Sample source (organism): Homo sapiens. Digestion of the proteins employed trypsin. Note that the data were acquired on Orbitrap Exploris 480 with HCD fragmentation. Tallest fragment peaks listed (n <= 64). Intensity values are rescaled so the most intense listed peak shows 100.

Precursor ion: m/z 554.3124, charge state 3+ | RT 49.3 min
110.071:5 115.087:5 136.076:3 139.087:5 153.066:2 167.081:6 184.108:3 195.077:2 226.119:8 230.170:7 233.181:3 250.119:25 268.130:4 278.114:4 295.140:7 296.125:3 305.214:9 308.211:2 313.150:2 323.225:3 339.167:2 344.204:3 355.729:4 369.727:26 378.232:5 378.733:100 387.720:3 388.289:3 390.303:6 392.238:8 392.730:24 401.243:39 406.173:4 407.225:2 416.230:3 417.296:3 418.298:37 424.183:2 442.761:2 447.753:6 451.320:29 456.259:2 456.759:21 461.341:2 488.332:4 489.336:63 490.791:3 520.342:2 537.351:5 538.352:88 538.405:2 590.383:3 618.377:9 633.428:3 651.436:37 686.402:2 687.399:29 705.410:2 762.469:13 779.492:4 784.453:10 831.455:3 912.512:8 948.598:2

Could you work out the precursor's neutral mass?
Subtract 1.00728 from the m/z and multiply the result by 3: 1659.915 Da.

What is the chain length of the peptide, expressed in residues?
The peptide has 9 residues.

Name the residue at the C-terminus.
Lysine (K).

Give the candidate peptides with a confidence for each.
(+304.21)-LAES(+79.97)PQLSK(+304.21) [99%]

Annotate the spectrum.
m/z 226.12: int PQ
m/z 305.21: tag ion
m/z 390.30: a(1)
m/z 418.30: b(1)
m/z 451.32: y(1)
m/z 461.34: a(2)
m/z 489.34: b(2)
m/z 520.34: y(2)-H2O
m/z 538.35: y(2)
m/z 590.38: a(3)
m/z 618.38: b(3)
m/z 633.43: y(3)-H2O
m/z 651.44: y(3)
m/z 687.40: b(4)-H3PO4
m/z 762.47: y(4)-NH3
m/z 779.49: y(4)
m/z 784.45: b(5)-H3PO4
m/z 912.51: b(6)-H3PO4